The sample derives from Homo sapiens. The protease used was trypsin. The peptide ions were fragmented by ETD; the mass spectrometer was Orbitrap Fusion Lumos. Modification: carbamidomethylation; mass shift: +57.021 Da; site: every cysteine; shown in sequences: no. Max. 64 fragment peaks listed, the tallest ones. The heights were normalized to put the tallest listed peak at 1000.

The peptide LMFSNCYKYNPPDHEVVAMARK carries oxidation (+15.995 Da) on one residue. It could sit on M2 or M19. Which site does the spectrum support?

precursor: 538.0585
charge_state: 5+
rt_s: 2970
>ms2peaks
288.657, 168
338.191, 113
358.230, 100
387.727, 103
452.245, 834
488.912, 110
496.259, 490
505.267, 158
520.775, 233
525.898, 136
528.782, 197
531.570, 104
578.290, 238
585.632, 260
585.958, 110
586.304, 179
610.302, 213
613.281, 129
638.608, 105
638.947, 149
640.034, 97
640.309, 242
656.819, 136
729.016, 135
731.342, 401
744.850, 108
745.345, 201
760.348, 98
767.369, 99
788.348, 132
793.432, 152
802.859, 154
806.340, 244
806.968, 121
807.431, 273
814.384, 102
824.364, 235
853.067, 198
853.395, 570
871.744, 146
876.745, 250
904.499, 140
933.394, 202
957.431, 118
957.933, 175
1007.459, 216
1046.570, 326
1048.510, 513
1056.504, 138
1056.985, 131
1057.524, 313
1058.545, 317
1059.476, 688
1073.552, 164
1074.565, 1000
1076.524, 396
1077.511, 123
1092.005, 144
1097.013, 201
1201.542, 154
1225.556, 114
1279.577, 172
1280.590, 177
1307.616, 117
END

The ions z8(2+) at 452.245, c4 at 496.259 and z18(3+) at 731.342 fit M19 and not M2. The peptide is LMFSNCYKYNPPDHEVVAM(ox)ARK; the site is M19.

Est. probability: 0.99
Ions assigned: 358.23 -> z3, 505.27 -> z4, 288.66 -> z5(2+), 338.19 -> z6(2+), 387.73 -> z7(2+), 452.25 -> z8(2+), 520.78 -> z9(2+), 578.29 -> z10(2+), 585.63 -> z15(3+), 731.34 -> z18(3+), 760.35 -> z19(3+), 496.26 -> c4, 610.30 -> c5, 933.39 -> c7, 824.36 -> c13(2+), 957.43 -> c15(2+), 638.61 -> c15(3+), 1092.01 -> c18(2+), 853.07 -> c21(3+), 638.95 -> c15(3+) M+1, 853.40 -> c21(3+) M+1, 957.93 -> c15(2+) M+1